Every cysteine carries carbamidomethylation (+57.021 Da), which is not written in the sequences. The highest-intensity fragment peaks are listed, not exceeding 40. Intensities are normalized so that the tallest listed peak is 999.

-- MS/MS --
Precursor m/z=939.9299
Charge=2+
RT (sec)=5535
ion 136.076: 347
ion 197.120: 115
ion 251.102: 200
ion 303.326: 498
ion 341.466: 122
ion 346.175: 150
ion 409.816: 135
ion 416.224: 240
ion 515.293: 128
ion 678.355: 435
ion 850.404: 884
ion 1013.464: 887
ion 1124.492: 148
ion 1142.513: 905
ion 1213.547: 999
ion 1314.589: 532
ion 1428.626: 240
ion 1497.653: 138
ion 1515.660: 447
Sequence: YSISNTAEYGDYVSGPR
Match confidence: 99%
Not ruled out: none
Theoretical neutral mass: 1877.8432 Da; Protein match: Ketol-acid reductoisomerase (NADP(+)) (ilvC, B9LA88); Residues whose order the peaks leave open: Y1-S2, G10-D11, S14-R17
Ion assignments: 416.224 = y(4) | 515.293 = y(5) | 678.355 = y(6) | 850.404 = y(8) | 1013.464 = y(9) | 1142.513 = y(10) | 1213.547 = y(11) | 1314.589 = y(12) | 1428.626 = y(13) | 1515.660 = y(14) | 251.102 = b(2) | 1124.492 = y(10)-H2O | 1497.653 = y(14)-H2O | 346.175 = b(3)-H2O | 136.076 = immonium Y

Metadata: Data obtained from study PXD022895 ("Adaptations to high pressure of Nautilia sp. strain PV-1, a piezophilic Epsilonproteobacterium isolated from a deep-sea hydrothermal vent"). The biological material was derived from Nautilia sp. PV-1. Cells lysed in Laemmli buffer with sonication and urea, SDS-PAGE gel bands trypsin-digested, peptides desalted on a precolumn and separated on a 75 µm nano column; label-free spectral counting on Q Exactive HF with nanoelectrospray. Sample conditions: strain: PV-1; material: cells; genome: NZ_CP026530. Protein cleavage by trypsin. These spectra were measured on Q Exactive HF.